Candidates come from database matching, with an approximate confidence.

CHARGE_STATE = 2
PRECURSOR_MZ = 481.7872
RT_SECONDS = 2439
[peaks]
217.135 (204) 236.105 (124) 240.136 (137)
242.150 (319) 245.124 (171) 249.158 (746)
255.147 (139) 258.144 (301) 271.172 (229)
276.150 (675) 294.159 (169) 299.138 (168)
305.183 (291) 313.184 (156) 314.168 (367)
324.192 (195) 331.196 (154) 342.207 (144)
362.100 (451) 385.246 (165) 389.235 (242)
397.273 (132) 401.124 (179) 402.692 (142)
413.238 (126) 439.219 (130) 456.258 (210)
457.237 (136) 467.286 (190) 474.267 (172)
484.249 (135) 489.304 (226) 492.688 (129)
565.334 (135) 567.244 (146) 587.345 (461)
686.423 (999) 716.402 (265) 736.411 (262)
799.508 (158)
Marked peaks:
y6 686.423
a2 249.158
y5 587.345
b4 489.304
y4-H2O 456.258
y4 474.267
y7 799.508
y4-NH3 457.237
internal VLEA 413.238
Rank 1: YLVLEAVR
ID confidence: 99%
Theoretical neutral mass: 961.5597 Da
Error: +0.2 ppm
Intensity explained: 33%
Bond coverage: 4 of 7
Residues the ladder does not order: E5-R8

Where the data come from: The sample was obtained from Arabidopsis thaliana. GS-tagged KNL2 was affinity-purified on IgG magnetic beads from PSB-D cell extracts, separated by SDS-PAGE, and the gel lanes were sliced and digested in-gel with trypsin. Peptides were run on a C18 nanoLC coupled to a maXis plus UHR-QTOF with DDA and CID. The sample: extract: IgG bead affinity purification, in-gel tryptic digest. Peptides were produced with trypsin as the protease. Mass spectrometer: maXis.